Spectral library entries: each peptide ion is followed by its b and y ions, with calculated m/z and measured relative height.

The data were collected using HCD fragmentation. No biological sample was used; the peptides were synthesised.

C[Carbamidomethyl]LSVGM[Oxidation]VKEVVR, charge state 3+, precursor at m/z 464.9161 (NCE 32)
(175.12, 20) y1
(274.12, 16) b2
(274.19, 5) y2
(315.70, 6) y5++
(361.15, 7) b3
(365.23, 6) y6++
(373.26, 15) y3
(438.75, 9) y7++
(467.26, 83) y8++
(502.30, 35) y4
(516.80, 26) y9++
(560.31, 100) y10++
(616.86, 13) y11++
(630.39, 40) y5
(729.46, 23) y6
(876.50, 2) y7
(933.52, 15) y8
(1032.59, 1) y9

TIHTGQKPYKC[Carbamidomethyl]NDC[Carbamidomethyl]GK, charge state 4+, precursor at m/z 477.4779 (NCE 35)
(147.11, 17) y1
(204.13, 24) y2
(215.14, 13) b2
(352.20, 20) b3
(364.16, 41) y3
(381.16, 23) y9+++
(441.18, 8) y7++
(476.91, 24) b12+++
(479.19, 14) y4
(519.24, 12) y13+++
(522.72, 16) y8++
(564.92, 67) y14+++
(571.24, 100) y9++
(593.23, 21) y5
(635.29, 14) y10++
(727.83, 15) y12++
(753.27, 26) y6
(778.35, 42) y13++
(881.36, 22) y7
(1044.42, 12) y8
(1141.48, 15) y9

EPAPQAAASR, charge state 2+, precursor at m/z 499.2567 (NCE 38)
(175.12, 31) y1
(333.19, 17) y3
(350.69, 94) y7++
(404.23, 33) y4
(475.26, 83) y5
(603.32, 49) y6
(700.37, 100) y7
(771.41, 35) y8